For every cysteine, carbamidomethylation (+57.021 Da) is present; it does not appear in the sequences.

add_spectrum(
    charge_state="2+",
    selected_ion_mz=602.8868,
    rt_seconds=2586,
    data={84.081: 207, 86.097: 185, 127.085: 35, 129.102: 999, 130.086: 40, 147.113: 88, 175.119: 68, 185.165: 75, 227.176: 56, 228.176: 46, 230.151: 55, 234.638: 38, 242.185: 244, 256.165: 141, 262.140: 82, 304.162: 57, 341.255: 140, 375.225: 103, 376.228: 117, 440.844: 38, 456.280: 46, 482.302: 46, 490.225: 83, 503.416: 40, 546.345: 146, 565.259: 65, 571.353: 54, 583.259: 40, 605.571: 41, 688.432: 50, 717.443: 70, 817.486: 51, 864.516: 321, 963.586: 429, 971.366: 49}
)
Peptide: IKVFITKVEK
Estimated probability: 99%
Other possibilities: none in contention
Modified residues: none | Elemental formula: C58H101N13O14 | Theoretical neutral mass: 1203.7591 Da | Backbone bonds with an ion: 6 of 9 | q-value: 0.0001 | Source protein: Transcription termination/antitermination protein NusA (nusA, A0ABM5LWM3) | Location: 178-187 | Taxon: Bacillus atrophaeus | Observed mass: 1203.759 Da | Order taken from the database: I5-K7, V8-E9
Fragment assignments: 129.102 y1-18; 963.586 y8; 864.516 y7; 242.185 b2; 84.081 K-17 immonium; 86.097 L/I immonium; 546.345 y9^2; 341.255 b3; 375.225 y3; 147.113 y1; 717.443 y6; 230.151 internal TK; 482.302 y8^2; 130.086 y1-17

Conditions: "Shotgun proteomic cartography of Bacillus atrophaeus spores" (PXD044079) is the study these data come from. The biological material was derived from Bacillus atrophaeus ATCC 9372. Recorded for this sample: strain: ATCC 9372; material: spores; extract: SDS-PAGE single band, trypsin digest. Protein digestion was performed with trypsin. Acquisition instrument: Q Exactive HF.